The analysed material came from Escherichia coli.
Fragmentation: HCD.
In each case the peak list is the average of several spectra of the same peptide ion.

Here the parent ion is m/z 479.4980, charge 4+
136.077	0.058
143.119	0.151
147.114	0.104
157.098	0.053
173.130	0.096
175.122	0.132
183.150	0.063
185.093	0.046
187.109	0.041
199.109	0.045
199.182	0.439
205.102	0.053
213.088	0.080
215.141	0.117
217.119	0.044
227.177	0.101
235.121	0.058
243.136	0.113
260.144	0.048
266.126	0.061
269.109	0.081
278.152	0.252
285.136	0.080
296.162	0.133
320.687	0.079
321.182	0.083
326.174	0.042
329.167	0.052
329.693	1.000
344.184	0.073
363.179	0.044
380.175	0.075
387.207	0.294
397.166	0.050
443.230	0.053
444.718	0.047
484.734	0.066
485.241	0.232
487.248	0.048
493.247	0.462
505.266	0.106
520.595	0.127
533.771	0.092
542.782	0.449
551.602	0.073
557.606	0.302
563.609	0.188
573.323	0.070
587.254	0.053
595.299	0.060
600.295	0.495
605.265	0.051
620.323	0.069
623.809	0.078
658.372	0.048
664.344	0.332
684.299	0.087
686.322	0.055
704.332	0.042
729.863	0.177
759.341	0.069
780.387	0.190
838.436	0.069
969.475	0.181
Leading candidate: LLETMKDVPDDQRQAR
Estimated confidence: firm
Modifications: none
Elemental formula: C79H135N25O28S
Calculated monoisotopic mass: 1913.9629 Da
Backbone bonds with an ion: 11 of 15
Species: Escherichia coli
Stretches of unproven order: Q12-A15
Peak labels:
175.122 y1
658.372 y5
329.693 y5^2+
387.207 y6^2+
444.718 y7^2+
493.247 y8^2+
329.167 y8^3+
542.782 y9^2+
600.295 y10^2+
664.344 y11^2+
443.230 y11^3+
729.863 y12^2+
780.387 y13^2+
520.595 y13^3+
563.609 y14^3+
227.177 b2
321.182 y5-NH3^2+
484.734 y8-NH3^2+
533.771 y9-H2O^2+
199.182 a2
185.093 int PD-CO
213.088 int PD
215.141 int LE-CO
243.136 int LE
260.144 int MK
326.174 int LET-H2O
344.184 int LET